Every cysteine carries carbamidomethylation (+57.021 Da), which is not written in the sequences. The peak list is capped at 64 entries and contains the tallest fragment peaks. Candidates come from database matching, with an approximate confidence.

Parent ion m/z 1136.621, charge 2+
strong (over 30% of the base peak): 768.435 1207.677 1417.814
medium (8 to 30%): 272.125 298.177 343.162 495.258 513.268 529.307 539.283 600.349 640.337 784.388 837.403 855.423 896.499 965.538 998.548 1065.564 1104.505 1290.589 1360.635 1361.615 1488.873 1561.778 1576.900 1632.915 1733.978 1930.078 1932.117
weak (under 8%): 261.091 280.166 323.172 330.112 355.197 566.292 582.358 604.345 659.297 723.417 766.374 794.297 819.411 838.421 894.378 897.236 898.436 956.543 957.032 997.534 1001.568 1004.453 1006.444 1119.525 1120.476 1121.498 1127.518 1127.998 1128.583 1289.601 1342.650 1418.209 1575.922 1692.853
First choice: AEAAPVTGSAPIPLTQPAAPSGLR (99%)
Mods: none
Chemical formula: C100H166N28O32
Calculated mass: 2271.2223 Da
Share of listed intensity explained: 67%
Backbone bonds with an ion: 12 of 23
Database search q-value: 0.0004
Species: Myxococcus xanthus
Identified fragments: 272.125: b3+, 280.166: internal PVT-H2O, 298.177: internal PVT, 343.162: b4+, 355.197: internal PVTG, 513.268: internal PVTGSA, 529.307: y5+, 539.283: b6+, 600.349: y6+, 604.345: y12++, 640.337: b7+, 766.374: b9-H2O+, 768.435: y8+, 784.388: b9+, 837.403: b10-H2O+, 855.423: b10+, 896.499: y9+, 956.543: y20-H2O++, 957.032: y20-NH3++, 965.538: y20++, 997.534: y10+, 1065.564: b12+, 1207.677: y12+, 1417.814: y14+, 1488.873: y15+, 1632.915: y17+, 1733.978: y18+, 1930.078: y20+

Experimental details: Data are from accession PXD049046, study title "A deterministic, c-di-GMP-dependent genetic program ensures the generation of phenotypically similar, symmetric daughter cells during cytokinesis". Species sampled: Myxococcus xanthus. Recorded for this sample: material: cells; treatment: biotin 100 µM and cephalexin 35 µg/ml; time: 4 h; medium: 1% CTT liquid medium; extract: streptavidin enrichment of biotinylated proteins, on-bead tryptic digest. Proteolysis was carried out with trypsin. Measured on Orbitrap Exploris 480 (HCD).